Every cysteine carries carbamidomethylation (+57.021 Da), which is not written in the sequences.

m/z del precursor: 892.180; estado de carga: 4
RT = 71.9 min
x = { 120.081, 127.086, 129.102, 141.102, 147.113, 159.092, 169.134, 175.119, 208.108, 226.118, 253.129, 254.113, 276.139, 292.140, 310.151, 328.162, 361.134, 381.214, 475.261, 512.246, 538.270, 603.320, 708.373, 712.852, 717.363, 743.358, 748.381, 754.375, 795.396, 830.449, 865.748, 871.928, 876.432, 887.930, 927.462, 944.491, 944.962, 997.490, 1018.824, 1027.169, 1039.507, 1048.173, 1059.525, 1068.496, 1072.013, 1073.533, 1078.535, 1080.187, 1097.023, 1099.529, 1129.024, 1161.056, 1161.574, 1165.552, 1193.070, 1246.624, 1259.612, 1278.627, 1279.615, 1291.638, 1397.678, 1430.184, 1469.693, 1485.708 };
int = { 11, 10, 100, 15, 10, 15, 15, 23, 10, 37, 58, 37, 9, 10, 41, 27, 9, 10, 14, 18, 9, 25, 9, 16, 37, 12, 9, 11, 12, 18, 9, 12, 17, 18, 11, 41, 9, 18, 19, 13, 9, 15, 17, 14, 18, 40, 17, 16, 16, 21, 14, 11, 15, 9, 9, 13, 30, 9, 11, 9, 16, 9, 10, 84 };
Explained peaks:
120.081	imm(F)
159.092	imm(W)
175.119	y1
361.134	internal SSEG
381.214	internal PSPV
475.261	y4
538.270	internal KDFF
603.320	y5
717.363	y6
743.358	y12^2+
830.449	y7
887.930	parent-NH3^4+
927.462	y8-NH3
944.491	y8
1073.533	y9
1259.612	y10
1485.708	y12
Candidate: (+43.01)-N(+0.98)KGPSPVSSEGIKDFFSMKPEWENLNQSNVR
Conf.: 80%
Other possibilities: (+43.01)-NKGPSPVSSEGIKDFFSMKPEWENLNQSNVR as its M+1 isotope - 5%
Either deamidation, or the instrument picked a heavier isotope.
Organism: Homo sapiens
Precursor neutral mass: 3564.691 Da

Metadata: The sample derives from Homo sapiens. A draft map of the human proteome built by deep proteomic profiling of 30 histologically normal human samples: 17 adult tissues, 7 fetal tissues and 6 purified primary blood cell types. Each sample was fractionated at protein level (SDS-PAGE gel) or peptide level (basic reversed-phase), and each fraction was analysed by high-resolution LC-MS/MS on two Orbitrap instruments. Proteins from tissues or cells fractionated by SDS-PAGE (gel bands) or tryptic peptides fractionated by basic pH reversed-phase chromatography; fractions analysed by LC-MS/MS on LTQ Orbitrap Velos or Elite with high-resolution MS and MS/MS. The sample: clinical group: histologically normal; time: adult; material: frontal cortex; extract: basic reversed-phase peptide fractionation; method: basic reversed-phase fractionation, LTQ Orbitrap Elite; fraction: 06. Proteins were proteolysed with trypsin. Acquired with HCD fragmentation.